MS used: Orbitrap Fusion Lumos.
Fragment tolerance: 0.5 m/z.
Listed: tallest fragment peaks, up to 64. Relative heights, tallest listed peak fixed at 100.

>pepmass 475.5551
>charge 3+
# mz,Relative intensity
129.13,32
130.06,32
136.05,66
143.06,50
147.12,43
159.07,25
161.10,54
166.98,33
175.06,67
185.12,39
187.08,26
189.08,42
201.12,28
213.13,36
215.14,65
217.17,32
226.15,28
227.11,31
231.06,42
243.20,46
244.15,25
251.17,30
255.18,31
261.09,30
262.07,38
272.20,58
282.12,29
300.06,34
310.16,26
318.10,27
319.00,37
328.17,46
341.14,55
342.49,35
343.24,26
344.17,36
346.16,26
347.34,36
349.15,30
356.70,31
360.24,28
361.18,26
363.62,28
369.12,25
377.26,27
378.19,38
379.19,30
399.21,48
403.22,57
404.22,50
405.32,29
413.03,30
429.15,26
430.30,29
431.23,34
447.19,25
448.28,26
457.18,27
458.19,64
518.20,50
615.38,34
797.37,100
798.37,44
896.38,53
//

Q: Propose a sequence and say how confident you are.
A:
* STELVLS(ph)PDMPR: high, 99%

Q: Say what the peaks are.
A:
a2: 161.10
y1: 175.06
b2: 189.08
y2: 272.20
b3: 318.10
b7-H3PO4++: 356.70
y3: 403.22
b4: 431.23
y7++: 448.28
y4: 518.20
y5: 615.38

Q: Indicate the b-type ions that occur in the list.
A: b2, b3 and b4.

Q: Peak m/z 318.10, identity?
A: The peak at m/z 318.10 comes from b3, that is, the first 3 residues (STE), charge 1+.